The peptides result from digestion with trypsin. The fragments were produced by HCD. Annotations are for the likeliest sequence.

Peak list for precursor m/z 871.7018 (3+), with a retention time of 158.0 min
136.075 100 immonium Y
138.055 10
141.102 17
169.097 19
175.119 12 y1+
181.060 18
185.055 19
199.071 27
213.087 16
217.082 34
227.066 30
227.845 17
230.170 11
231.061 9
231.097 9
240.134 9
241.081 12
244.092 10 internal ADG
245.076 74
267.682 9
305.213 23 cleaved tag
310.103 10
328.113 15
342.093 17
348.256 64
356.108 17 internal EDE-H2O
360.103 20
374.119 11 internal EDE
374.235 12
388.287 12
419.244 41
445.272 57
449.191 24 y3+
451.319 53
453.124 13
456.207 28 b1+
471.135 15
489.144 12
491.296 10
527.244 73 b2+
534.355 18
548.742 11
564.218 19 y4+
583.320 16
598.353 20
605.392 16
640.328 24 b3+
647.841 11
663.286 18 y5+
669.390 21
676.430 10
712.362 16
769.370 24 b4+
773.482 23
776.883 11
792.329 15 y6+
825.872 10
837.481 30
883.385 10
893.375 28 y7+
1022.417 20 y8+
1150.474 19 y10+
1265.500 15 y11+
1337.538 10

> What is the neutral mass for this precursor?
It comes to 2612.084 Da, via (m/z − 1.00728) × 3.

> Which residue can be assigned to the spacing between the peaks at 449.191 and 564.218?
Here the gap is 115.027, a match for aspartate (D) with its residue mass of 115.027.

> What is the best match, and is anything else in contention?
[TMTpro]-C[Trioxidation]ALEDETYADGAETEVDC[Carbamidomethyl]NR (0.90)

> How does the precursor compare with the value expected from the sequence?
The calculated m/z comes out at 871.7011, for an error of +0.8 ppm.

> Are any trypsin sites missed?
No.

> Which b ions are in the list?
b1, b2, b3 and b4.

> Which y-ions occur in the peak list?
y1, y3, y4, y5, y6, y7, y8, y10 and y11.